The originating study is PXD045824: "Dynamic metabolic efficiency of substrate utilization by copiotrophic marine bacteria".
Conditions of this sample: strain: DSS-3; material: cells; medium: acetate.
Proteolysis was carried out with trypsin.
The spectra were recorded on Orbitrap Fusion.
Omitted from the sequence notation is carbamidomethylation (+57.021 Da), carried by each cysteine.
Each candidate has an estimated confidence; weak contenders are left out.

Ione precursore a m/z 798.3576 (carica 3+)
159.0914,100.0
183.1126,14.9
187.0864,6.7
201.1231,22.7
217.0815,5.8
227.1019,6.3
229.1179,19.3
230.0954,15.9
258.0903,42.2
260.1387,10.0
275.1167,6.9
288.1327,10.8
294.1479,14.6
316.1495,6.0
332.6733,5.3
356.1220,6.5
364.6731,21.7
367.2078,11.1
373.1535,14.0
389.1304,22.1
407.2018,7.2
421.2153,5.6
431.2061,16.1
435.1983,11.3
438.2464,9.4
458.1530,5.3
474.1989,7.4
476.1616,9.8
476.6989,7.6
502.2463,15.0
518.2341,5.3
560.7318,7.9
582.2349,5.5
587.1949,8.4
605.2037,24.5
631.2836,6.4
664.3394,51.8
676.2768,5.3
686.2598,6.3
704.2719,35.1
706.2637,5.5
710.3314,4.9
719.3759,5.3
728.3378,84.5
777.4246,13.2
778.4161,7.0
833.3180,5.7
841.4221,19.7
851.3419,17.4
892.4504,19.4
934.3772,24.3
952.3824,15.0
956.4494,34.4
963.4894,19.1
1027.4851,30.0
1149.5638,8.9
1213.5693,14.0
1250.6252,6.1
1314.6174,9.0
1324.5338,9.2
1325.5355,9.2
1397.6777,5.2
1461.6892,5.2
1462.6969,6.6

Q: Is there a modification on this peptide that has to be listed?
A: Yes, oxidation on M19.

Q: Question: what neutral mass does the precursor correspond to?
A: Result 2392.051 Da; calc: (m/z − 1.00728) × 3.

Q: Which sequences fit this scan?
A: LDPCMSEVFTWADLPEAHM(ox)K (confidence 0.99)

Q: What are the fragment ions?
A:
y2: 294.1479
y3: 431.2061
y4: 502.2463
y5: 631.2836
y5++: 316.1495
y6: 728.3378
y6++: 364.6731
y7: 841.4221
y7++: 421.2153
y8: 956.4494
y9: 1027.4851
y10: 1213.5693
y11: 1314.6174
y12: 1461.6892
b2: 229.1179
b6: 704.2719
b7: 833.3180
y3-CH4SO: 367.2078
y4-CH4SO: 438.2464
y6-CH4SO: 664.3394
y6-H2O: 710.3314
y6-CH4SO++: 332.6733
y7-CH4SO: 777.4246
y8-CH4SO: 892.4504
y9-CH4SO: 963.4894
y10-CH4SO: 1149.5638
y12-CH4SO: 1397.6777
b6-H2O: 686.2598
a2: 201.1231
a6: 676.2768
internal-SE: 217.0815
internal-PE: 227.1019
internal-PC-CO: 230.0954
internal-PC: 258.0903
internal-TW-CO: 260.1387
internal-TW: 288.1327
internal-PCM: 389.1304
internal-PEAH: 435.1983
internal-TWAD: 474.1989
internal-PCMS: 476.1616
internal-PEAHM(ox): 582.2349
internal-PCMSE: 605.2037
Imm-W: 159.0914
y12 isotope: 1462.6969

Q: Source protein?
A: Crotonyl-CoA reductase (ccrA, Q5LXF6, Ruegeria pomeroyi), residues 376 to 395.

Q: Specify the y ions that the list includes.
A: y2, y3, y4, y5, y6, y7, y8, y9, y10, y11 and y12.